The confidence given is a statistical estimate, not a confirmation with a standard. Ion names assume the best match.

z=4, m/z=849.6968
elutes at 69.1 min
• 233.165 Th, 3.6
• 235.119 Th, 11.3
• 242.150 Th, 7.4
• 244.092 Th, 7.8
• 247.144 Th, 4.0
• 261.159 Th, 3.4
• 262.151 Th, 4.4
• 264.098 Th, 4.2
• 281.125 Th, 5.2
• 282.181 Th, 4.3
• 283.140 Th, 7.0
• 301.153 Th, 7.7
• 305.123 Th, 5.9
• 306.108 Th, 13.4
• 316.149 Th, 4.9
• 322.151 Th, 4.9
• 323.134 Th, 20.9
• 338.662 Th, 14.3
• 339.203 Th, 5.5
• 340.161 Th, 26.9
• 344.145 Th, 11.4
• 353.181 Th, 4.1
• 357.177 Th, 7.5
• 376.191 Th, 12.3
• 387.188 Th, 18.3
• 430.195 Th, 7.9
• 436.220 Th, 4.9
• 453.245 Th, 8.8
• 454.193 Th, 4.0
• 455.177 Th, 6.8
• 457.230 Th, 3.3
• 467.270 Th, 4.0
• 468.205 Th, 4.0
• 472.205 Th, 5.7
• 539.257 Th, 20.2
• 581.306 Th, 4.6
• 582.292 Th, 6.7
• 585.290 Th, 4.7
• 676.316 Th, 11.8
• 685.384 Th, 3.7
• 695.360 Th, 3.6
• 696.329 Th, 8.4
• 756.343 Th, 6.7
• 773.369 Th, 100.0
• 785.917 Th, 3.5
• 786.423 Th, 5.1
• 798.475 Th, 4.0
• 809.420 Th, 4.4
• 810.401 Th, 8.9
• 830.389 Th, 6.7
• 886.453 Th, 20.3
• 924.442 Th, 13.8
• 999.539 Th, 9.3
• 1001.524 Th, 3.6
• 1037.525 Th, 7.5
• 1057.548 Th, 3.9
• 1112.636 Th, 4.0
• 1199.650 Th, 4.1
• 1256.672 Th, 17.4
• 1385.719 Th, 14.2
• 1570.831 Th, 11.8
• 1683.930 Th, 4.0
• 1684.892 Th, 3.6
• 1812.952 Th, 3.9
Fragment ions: IF-CO internal (233.165) | PH internal (235.119) | QL internal (242.150) | QD internal (244.092) | FV internal (247.144) | IF internal (261.159) | y2 (262.151) | VNS-H2O internal (283.140) | VNS internal (301.153) | SVE internal (316.149) | b3-H2O (322.151) | b3-NH3 (323.134) | y5++ (338.662) | PQL internal (339.203) | b3 (340.161) | DLD internal (344.145) | LQD internal (357.177) | y3 (376.191) | y6++ (387.188) | NSVE internal (430.195) | b4-NH3 (436.220) | b4 (453.245) | DLDI internal (457.230) | QDLD internal (472.205) | y4 (539.257) | b5 (581.306) | PQLQD internal (582.292) | y5 (676.316) | b6 (696.329) | y6-NH3 (756.343) | y6 (773.369) | y13++ (785.917) | y13++ isotope (786.423) | b7 (809.420) | y7 (886.453) | b8 (924.442) | y8 (999.539) | b9 (1037.525) | y10 (1199.650) | y11 (1256.672) | y12 (1385.719) | y13 (1570.831) | y14 (1683.930) | y15 (1812.952)
Peptide: NPQLQDLDIFVNSVEIK[Carbamidomethyl]EGSLLLPHYNSR (45%); NPQLQDLDIFVNSVEIK[Carbamidomethyl]EGSILLPHYNSR (45%)
These differ only by I and L, which have the same mass.

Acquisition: The digestion used trypsin. Acquired with HCD fragmentation.